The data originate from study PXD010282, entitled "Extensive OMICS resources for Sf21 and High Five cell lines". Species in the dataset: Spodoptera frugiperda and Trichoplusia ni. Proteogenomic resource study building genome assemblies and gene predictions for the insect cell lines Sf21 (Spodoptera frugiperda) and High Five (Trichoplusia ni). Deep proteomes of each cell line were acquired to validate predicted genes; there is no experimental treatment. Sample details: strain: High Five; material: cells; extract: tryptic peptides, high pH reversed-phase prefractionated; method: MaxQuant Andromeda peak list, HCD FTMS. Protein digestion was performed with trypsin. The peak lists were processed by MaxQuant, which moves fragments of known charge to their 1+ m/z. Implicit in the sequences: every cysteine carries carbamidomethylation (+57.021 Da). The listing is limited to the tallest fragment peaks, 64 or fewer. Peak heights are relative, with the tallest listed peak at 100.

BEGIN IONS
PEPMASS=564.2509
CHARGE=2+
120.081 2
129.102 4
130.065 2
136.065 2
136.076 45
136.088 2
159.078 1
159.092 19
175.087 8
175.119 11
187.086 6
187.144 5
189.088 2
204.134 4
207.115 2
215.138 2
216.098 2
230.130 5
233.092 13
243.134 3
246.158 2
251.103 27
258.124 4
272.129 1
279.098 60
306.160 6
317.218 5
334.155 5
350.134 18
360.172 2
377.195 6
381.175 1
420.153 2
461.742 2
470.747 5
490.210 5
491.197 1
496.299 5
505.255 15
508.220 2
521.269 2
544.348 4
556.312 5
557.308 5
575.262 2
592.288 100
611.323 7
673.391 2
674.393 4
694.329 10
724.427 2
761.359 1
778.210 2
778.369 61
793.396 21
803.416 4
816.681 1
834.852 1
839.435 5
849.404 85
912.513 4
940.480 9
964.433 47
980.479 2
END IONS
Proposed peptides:
- YDAWSQMAR	99%
Mods: none | Molecular formula: C49H70N14O15S | Error: +0.6 ppm | Matched intensity: 73% | Bonds covered: 8 of 8 | Protein: Uncharacterized protein LOC113506573 (LOC113506573, A0A7E5WYE2) | Position in protein: 43-51 | Taxon: Trichoplusia ni | Order taken from the database: none
Assignments: 136.076 immonium Y | 159.092 immonium W | 175.119 y(1) | 216.098 int SQ | 230.130 int AW-28 | 246.158 y(2) | 251.103 a(2) | 258.124 int AW | 279.098 b(2) | 350.134 b(3) | 360.172 y(3)-17 | 377.195 y(3) | 381.175 y(6)-17^2+ | 505.255 y(4) | 575.262 y(5)-17 | 592.288 y(5) | 778.369 y(6) | 849.404 y(7) | 964.433 y(8)